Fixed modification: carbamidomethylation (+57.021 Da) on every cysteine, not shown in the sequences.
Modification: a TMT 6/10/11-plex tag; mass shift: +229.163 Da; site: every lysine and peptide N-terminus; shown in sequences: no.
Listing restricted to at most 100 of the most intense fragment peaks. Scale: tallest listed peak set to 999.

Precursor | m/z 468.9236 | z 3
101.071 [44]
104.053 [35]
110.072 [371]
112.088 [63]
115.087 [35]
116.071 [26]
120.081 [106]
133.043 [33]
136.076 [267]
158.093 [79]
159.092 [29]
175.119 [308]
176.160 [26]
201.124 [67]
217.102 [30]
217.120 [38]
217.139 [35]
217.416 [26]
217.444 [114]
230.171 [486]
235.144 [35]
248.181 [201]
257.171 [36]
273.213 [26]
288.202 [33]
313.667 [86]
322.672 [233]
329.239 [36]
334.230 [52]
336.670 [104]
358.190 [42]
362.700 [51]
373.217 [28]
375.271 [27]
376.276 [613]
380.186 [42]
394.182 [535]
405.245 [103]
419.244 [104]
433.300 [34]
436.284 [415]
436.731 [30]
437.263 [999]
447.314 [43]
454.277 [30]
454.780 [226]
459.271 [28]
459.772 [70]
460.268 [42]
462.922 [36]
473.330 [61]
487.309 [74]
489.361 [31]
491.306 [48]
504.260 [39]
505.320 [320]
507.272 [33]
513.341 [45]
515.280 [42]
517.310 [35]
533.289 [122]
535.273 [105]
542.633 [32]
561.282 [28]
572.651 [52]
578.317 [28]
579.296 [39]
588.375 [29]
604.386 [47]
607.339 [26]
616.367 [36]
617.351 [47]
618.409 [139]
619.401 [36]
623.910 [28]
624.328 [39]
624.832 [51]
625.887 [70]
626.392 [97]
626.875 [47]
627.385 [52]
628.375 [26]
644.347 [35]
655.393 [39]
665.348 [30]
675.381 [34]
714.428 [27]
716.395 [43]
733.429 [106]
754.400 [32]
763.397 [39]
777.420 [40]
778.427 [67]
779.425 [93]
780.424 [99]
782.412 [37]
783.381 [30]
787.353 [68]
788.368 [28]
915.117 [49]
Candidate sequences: {"SW[Dioxidation]HDIEK": 0.90}
Modifications: dioxidation on W2 | Calculated monoisotopic mass: 1403.7451 Da | Matched intensity: 33% | Cleavages seen: 5 of 6 | Neutral mass: 1403.749 Da
Annotated peaks:
376.276: y(1)
394.182: b(4)^2
230.171: intact tag
110.072: immonium H
505.320: y(2)
618.409: y(3)
733.429: y(4)
535.273: b(2)
336.670: b(3)^2
487.309: y(2)-H2O
787.353: b(4)
716.395: y(4)-NH3
462.922: precursor-H2O^3
507.272: a(2)
159.092: immonium W

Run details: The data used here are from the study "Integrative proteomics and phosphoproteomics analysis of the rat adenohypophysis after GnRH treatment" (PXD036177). The material is from Rattus norvegicus. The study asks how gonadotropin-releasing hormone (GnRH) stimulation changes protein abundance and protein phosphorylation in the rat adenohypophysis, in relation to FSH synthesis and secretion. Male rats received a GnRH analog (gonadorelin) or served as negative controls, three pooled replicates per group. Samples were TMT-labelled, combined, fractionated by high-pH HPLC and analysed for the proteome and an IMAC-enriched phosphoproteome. Digested with trypsin. The spectra come from Q Exactive HF, and fragmentation was by HCD.